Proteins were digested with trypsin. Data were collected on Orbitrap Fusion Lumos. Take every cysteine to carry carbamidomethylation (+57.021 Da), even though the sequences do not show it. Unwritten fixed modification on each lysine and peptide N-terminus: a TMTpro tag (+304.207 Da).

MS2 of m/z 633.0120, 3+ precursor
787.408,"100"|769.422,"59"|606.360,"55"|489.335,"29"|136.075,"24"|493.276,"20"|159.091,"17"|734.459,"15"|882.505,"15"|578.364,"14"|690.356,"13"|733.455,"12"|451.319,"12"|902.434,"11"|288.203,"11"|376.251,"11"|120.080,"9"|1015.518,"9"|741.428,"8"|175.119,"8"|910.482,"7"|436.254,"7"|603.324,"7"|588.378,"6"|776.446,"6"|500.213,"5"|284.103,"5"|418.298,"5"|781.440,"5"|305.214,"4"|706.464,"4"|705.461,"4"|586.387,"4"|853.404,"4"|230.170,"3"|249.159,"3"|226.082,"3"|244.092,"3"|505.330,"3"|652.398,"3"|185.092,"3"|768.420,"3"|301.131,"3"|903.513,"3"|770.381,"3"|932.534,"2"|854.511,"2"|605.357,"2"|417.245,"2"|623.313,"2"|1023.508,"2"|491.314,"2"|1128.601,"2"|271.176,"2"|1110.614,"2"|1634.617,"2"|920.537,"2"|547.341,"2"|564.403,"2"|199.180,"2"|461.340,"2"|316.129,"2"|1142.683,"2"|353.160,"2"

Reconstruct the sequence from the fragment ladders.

The precursor has m/z 633.0120 and charge 3+, which gives a neutral mass of 1896.014 Da.

Here is the y series, read from the C-terminus and starting from water plus a proton (19.018):
y1 175.119: +156.101 = R
y2 288.203: +113.084 = L/I
y3 417.245: +129.042 = E
y4 603.324: +186.079 = W
y5 690.356: +87.032 = S
y6 787.408: +97.052 = P
y7 902.434: +115.026 = D
y8 1015.518: +113.084 = L/I
y9 1128.601: +113.083 = L/I
From the last y ion to the intact peptide (MH+): 768.42 = an open gap

Here is the b series, read from the N-terminus and starting from a proton (1.007):
b1 436.254: +435.247 = M with the terminal +304.21
b2 493.276: +57.022 = G
b3 606.360: +113.084 = L/I
b4 769.422: +163.062 = Y
b5 882.505: +113.083 = L/I
b7 1110.614: +228.109 = possibly D + L/I, or E + V, or M + P (order not shown)

The spectrum is assigned to MGIYILDPSWEIR, calculated mass 1896.014 Da. Telling L from I takes more than these masses.

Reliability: 99%
Assignments:
y(1)+: 175.119
y(2)+: 288.203
y(3)+: 417.245
y(4)+: 603.324
y(5)+: 690.356
y(6)+: 787.408
y(7)+: 902.434
y(8)+: 1015.518
y(9)+: 1128.601
b(1)+: 436.254
b(2)+: 493.276
b(3)+: 606.360
b(4)+: 769.422
b(5)+: 882.505
b(7)+: 1110.614
y(2)-NH3+: 271.176
y(6)-NH3+: 770.381
a(3)+: 578.364
a(4)+: 741.428
a(5)+: 854.511
int PS: 185.092
int WE: 316.129
int PSWE: 500.213
imm(Y): 136.075
imm(W): 159.091
whole tag: 305.214
Probably co-isolated: SVLGDVGITEVFSDR, 3+, precursor 633.35. Ions: b(2)+ 491.314, y(5)+ 623.313, b(5)+ 776.446, y(7)+ 853.404, b(7)+ 932.534, y(9)+ 1023.508